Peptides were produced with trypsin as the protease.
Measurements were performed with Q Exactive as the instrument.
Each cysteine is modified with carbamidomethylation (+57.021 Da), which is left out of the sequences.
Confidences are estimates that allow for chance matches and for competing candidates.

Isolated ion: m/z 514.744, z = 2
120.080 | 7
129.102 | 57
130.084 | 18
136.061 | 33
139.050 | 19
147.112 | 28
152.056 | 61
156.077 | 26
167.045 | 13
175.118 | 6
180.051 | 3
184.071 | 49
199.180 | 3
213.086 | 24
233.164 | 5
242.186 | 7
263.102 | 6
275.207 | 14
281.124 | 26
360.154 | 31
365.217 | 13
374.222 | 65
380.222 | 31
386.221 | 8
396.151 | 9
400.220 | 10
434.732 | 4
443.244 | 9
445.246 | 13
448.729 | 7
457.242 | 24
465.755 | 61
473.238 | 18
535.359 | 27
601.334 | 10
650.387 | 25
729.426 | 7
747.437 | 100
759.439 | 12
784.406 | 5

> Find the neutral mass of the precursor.
1027.473 Da, obtained as 2 × (m/z − 1.00728).

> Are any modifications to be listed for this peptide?
Yes. To report: phosphorylation on S1.

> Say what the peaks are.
[(120.080, "immonium F"), (129.102, "y1-H2O"), (130.084, "y1-NH3"), (147.112, "y1"), (184.071, "b2-H3PO4"), (213.086, "int(PD)"), (242.186, "int(LK)"), (263.102, "int(DF)"), (275.207, "y2"), (281.124, "b3-H3PO4"), (360.154, "int(PDF)"), (365.217, "y6-H2O²⁺"), (374.222, "y6²⁺"), (396.151, "b4-H3PO4"), (465.755, "precursor-H3PO4²⁺"), (473.238, "int(PDFL)"), (535.359, "y4"), (601.334, "int(PDFLK)"), (650.387, "y5"), (729.426, "y6-H2O"), (747.437, "y6")]

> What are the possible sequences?
S[Phospho]NPDFLKK - almost certain